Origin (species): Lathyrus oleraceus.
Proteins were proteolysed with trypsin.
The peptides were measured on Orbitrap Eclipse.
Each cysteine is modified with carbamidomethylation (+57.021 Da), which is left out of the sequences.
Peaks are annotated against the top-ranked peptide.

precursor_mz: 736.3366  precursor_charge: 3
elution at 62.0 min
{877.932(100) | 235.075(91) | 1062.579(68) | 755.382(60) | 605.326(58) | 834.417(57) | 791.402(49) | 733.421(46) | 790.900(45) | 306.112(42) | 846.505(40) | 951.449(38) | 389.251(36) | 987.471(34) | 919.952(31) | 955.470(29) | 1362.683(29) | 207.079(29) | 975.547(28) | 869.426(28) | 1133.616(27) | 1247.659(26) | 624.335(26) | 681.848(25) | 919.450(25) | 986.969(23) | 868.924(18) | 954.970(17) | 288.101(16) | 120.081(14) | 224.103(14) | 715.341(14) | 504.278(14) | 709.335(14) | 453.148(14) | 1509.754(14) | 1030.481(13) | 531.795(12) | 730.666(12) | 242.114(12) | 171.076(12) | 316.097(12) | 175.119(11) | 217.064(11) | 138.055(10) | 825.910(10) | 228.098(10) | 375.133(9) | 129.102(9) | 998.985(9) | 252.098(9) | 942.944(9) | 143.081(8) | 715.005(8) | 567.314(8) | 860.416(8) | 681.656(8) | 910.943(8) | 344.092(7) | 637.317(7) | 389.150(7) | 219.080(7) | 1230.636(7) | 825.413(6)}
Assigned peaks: 120.08 [immonium F], 171.08 [b2-CH4SO], 175.12 [y1], 207.08 [a2], 217.06 [b2-H2O], 219.08 [int AM(ox)], 235.08 [b2], 242.11 [b3-CH4SO], 288.10 [b3-H2O], 306.11 [b3], 389.15 [b4-CH4SO], 389.25 [y3], 453.15 [b4], 504.28 [y4], 531.80 [y9++], 567.31 [y10++], 605.33 [y5], 624.34 [y11++], 681.85 [y12++], 715.01 [parent-CH4SO+++], 715.34 [parent-CH4SO+++ M+1], 730.67 [parent-NH3+++], 733.42 [y6], 755.38 [y13++], 790.90 [y14++], 791.40 [y14++ M+1], 825.41 [y15-H2O++], 825.91 [y15-NH3++], 834.42 [y15++], 846.51 [y7], 868.92 [y16-H2O++], 869.43 [y16-NH3++], 877.93 [y16++], 919.45 [y17-CH4SO++], 919.95 [y17-CH4SO++ M+1], 942.94 [y17-NH3++], 951.45 [y17++], 954.97 [y18-CH4SO++], 955.47 [y18-CH4SO++ M+1], 975.55 [y8], 986.97 [y18++], 987.47 [y18++ M+1], 1030.48 [y19++], 1062.58 [y9], 1133.62 [y10], 1230.64 [y11-NH3], 1247.66 [y11], 1362.68 [y12], 1509.75 [y13]
Best match: M(ox)SAM(ox)SSAFDNASELKTDLTR
How sure: very high
Calculated monoisotopic mass: 2205.9882 Da | Precursor mass error: -0.1 ppm | Bond coverage: 18 of 19 | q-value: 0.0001 | Neutral mass: 2205.988 Da